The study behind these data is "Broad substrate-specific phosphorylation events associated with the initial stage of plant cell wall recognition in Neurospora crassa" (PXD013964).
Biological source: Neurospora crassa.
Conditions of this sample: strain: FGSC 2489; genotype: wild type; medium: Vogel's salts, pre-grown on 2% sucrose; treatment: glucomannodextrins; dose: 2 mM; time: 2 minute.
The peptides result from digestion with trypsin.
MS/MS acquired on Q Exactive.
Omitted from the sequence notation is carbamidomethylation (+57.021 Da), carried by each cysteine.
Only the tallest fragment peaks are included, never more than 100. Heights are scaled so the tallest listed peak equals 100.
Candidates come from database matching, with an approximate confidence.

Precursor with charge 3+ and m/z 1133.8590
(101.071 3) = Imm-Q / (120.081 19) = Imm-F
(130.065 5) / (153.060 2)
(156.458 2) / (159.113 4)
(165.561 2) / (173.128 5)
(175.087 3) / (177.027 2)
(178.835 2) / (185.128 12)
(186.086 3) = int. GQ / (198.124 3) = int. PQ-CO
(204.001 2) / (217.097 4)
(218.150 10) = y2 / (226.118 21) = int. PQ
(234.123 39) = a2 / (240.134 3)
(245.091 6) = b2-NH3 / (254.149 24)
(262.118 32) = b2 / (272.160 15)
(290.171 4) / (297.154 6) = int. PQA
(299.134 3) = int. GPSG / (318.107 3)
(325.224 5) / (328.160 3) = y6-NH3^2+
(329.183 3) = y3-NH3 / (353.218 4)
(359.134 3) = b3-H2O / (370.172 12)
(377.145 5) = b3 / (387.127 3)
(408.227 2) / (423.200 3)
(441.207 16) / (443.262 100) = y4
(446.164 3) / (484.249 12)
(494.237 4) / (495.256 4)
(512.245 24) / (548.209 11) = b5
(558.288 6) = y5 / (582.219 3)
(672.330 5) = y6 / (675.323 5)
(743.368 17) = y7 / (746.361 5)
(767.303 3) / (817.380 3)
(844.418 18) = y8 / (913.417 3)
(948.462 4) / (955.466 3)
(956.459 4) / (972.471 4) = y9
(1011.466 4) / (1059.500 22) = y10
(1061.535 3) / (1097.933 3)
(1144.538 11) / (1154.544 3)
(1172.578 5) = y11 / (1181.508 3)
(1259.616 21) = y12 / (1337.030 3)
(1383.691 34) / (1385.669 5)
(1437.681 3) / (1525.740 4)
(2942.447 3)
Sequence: NFDNGPSGSNEGHQNLSGQSISLSQTANDPQAK
Est. probability: 90%
PTMs: none | Calculated mass: 3398.5359 Da | Precursor error: +5.7 ppm | Explained intensity: 55% | From protein: GTP-binding protein ypt3 (NCU01523, F5H8U4) | Location: 178-210 | Protein's organism: Neurospora crassa | Measured neutral mass: 3398.555 Da | Order taken from the database: N1-F2, N4-G5, P6-I21, P30-Q31, A32-K33